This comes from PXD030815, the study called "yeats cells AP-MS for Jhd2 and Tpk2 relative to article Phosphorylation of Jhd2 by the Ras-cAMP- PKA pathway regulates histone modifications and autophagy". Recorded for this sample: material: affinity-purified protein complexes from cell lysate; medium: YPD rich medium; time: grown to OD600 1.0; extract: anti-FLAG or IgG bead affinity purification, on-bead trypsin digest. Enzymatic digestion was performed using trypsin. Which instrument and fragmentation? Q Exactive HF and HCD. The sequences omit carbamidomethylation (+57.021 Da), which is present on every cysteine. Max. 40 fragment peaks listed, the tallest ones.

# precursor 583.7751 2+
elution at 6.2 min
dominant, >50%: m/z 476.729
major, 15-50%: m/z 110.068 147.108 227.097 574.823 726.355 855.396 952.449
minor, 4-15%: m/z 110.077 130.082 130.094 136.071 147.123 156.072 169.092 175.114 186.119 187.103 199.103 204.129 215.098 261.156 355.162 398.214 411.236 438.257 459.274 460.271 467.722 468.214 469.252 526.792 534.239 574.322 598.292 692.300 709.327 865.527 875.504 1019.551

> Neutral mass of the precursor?
Using (m/z − 1.00728) × 2, the mass is 1165.536 Da.

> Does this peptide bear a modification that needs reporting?
No modification to report.

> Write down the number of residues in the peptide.
It has 10 residues.

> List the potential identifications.
VDPEQEAHNK
Probability: 0.99
Other contenders: none found

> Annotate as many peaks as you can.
{"y8++": 476.729, "y8": 952.449, "y6": 726.355, "y7": 855.396, "y4": 469.252, "y6-NH3": 709.327, "y2": 261.156, "int PEQEAH": 692.300, "y8-NH3++": 468.214, "y9++": 534.239, "y3": 398.214, "y5": 598.292, "int PEQ": 355.162, "y8-H2O++": 467.722}

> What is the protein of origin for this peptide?
26S proteasome subunit RPT4 (RPT4, P53549), residues 46 to 55.